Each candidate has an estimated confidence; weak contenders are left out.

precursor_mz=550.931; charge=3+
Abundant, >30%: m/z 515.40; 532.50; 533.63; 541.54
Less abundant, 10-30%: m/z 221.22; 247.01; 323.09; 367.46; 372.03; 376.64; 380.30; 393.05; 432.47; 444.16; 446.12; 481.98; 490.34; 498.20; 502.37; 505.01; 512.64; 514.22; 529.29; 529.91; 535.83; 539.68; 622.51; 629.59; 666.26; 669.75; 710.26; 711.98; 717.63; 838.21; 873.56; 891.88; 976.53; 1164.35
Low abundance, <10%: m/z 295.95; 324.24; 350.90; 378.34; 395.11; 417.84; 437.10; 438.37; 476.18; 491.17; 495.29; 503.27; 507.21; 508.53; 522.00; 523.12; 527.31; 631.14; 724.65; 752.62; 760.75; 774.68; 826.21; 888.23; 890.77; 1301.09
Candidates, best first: no reliable match

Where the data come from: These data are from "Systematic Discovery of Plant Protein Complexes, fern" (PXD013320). Species: Ceratopteris richardii. Recorded for this sample: run type: fraction series; material: frond extract; extract: native extract, size exclusion chromatography. For digestion, trypsin was used. Mass spectrometer: Orbitrap Fusion. Fragment tolerance: 0.5 m/z.